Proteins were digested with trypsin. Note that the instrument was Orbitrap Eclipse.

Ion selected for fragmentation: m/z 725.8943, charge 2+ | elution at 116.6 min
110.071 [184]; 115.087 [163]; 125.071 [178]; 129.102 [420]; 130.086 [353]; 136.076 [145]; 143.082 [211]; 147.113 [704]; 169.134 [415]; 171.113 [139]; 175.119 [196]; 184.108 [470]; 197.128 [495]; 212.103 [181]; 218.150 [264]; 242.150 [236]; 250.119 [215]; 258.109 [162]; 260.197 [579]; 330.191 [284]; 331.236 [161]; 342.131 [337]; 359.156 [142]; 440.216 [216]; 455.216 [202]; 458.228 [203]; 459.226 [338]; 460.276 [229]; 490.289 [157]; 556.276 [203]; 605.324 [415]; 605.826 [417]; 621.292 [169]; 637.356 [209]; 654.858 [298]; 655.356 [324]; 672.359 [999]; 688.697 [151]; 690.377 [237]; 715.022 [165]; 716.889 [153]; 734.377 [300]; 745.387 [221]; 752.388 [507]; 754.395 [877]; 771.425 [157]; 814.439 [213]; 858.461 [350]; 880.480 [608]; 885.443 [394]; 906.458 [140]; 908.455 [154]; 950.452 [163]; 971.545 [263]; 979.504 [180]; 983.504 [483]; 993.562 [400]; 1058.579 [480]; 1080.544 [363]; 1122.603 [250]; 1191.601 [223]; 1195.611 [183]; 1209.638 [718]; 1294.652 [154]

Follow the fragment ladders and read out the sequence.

The precursor sits at m/z 725.8943 with charge 2+, so the neutral mass is 1449.774 Da.

Beginning at water plus a proton (19.018), read the y ions from the C-terminus:
y1 147.113: +128.095 = K
y2 260.197: +113.084 = L/I
y4 490.289: +230.092 = possibly E + T, or M + V (order not shown)
y5 637.356: +147.067 = F
y6 752.388: +115.032 = D
y7 880.480: +128.092 = K
y8 993.562: +113.082 = L/I
y9 1122.603: +129.041 = E
y10 1209.638: +87.035 = S
Interval from the last y ion to the full peptide (MH+): 241.14 = possibly L/I + Q (order not shown)

Series: b; read from: N-terminus; start: a proton (1.007):
b2 143.082: +142.075 = perhaps A + A
b3 242.150: +99.068 = V
b5 458.228: +216.078 = possibly D + T, or E + S (order not shown)
b? 814.439: +356.211 = a stretch that the mass alone does not identify
b? 1191.601: +377.162 = a stretch that the mass alone does not identify
From: last b ion; to: whole peptide (MH+ - H2O); difference: 241.17 = possibly K + L/I (order not shown)

Sequence with mass gaps: [gap 142.075]VSELKDF[gap 230.092]LK. Each L may be isoleucine.

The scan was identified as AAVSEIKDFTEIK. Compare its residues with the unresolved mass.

- AA: calculated 142.074, observed 142.075
- TE: calculated 230.090, observed 230.092
Peptide mass: 1449.772 Da (calculated).

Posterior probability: 99%
Annotated peaks: [(147.113, "y1"), (260.197, "y2"), (490.289, "y4"), (637.356, "y5"), (752.388, "y6"), (880.480, "y7"), (993.562, "y8"), (1122.603, "y9"), (1209.638, "y10"), (605.324, "y10 2+"), (654.858, "y11 2+"), (690.377, "y12 2+"), (143.082, "b2"), (242.150, "b3"), (458.228, "b5"), (814.439, "b8"), (1191.601, "b11"), (129.102, "y1-H2O"), (130.086, "y1-NH3"), (734.377, "y6-H2O"), (125.071, "b2-H2O"), (440.216, "b5-H2O"), (115.087, "a2"), (716.889, "parent-H2O 2+"), (605.826, "y10 2+ M+1"), (655.356, "y11 2+ M+1")]
Likely also present: NPPVFDPNTHSISVPDELAK (3+, m/z 726.37): b2 212.103, y2 218.150, y3 331.236, y4 460.276, y6 672.359, y7 771.425, y8 858.461, y9 971.545, y10 1058.579